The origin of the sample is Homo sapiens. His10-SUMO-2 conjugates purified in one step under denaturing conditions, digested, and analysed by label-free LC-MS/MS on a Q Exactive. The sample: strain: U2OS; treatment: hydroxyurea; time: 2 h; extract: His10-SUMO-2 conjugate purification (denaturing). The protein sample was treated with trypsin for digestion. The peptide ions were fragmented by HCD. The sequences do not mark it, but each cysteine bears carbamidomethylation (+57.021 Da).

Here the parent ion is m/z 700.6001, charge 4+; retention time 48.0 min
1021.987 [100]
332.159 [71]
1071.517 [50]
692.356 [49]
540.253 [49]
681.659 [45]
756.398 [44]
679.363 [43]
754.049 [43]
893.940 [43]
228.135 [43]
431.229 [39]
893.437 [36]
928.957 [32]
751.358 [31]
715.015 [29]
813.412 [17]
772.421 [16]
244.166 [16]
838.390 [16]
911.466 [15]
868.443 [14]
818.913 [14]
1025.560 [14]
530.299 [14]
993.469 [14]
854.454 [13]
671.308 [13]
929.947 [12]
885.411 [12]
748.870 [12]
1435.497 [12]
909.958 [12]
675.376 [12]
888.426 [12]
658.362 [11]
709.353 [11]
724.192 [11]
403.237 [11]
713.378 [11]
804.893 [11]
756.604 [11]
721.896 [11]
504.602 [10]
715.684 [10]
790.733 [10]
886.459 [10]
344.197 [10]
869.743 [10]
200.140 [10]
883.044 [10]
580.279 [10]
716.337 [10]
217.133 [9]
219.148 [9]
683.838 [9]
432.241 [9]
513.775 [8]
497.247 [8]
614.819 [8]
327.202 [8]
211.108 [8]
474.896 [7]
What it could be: {"SPFVVQVGEACNPNACRASGRGLQPK": "good"}
Formula: C117H191N39O37S2; Calculated mass: 2798.3705 Da; Error: +0.3 ppm; Cleavages seen: 11 of 25; From protein: Filamin-B (FLNB, O75369); Position in protein: 440-465; Neutral mass: 2798.371 Da; Residues whose order the peaks leave open: S1-F3, P13-Q24, P25-K26
Fragment matches:
244.166 y2
327.202 int. VVQ
332.159 b3
344.197 int. PFV
403.237 a4
431.229 b4
504.602 y14+++
530.299 b5
658.362 b6
681.659 y19+++
756.398 y14++
813.412 y15++
893.437 y16++
893.940 y16++ isotope
928.957 y17++
993.469 y18++
1021.987 y19++
1071.517 y20++